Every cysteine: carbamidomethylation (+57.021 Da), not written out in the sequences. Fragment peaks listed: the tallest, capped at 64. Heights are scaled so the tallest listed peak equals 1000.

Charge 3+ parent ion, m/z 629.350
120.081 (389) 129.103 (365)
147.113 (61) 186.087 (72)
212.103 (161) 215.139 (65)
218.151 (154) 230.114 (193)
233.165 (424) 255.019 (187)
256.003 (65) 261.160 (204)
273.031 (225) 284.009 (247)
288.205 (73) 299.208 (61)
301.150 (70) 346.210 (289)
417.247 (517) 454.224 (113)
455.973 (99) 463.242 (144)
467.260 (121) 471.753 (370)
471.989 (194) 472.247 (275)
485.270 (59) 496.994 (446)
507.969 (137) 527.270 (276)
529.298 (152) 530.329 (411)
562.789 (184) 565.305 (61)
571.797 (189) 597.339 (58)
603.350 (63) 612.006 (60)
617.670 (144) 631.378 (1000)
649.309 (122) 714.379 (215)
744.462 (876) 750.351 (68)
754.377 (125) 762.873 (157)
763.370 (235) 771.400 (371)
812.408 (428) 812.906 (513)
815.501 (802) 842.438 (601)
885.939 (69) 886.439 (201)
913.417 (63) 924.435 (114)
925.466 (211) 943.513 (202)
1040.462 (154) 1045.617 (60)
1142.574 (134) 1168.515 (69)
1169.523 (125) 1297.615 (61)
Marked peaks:
| m/z | ion |
|---|---|
| 147.113 | y1 +K |
| 218.151 | y2 +A |
| 346.210 | y4 +GA |
| 417.247 | y5 +A |
| 530.329 | y6 +L |
| 631.378 | y7 +T |
| 744.462 | y8 +L |
| 815.501 | y9 +A |
| 529.298 | b5 |
| 714.379 | b7 +GQ |
| 771.400 | b8 +G |
| 842.438 | b9 +A |
| 472.247 | b10++ +T |
| 1142.574 | b12 +QA |
| 571.797 | b12++ |
| 129.103 | y1-H2O |
| 754.377 | b8-NH3 |
| 925.466 | b10-H2O |
| 463.242 | b10-H2O++ |
| 527.270 | b11-H2O++ |
| 562.789 | b12-H2O++ |
| 186.087 | internal GQ |
| 212.103 | internal TQ-H2O |
| 215.139 | internal LT |
| 230.114 | internal TQ |
| 301.150 | internal ATQ |
Best match: KGTELGQGATQALTLAGAAK
ID confidence: 0.99
PTMs: none
Monoisotopic mass: 1885.0269 Da
Share of listed intensity explained: 55%
Bonds covered: 13 of 19
Taxon: Homo sapiens

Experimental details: The sample under study is from Homo sapiens. The protease used was trypsin. Fragmentation used: HCD.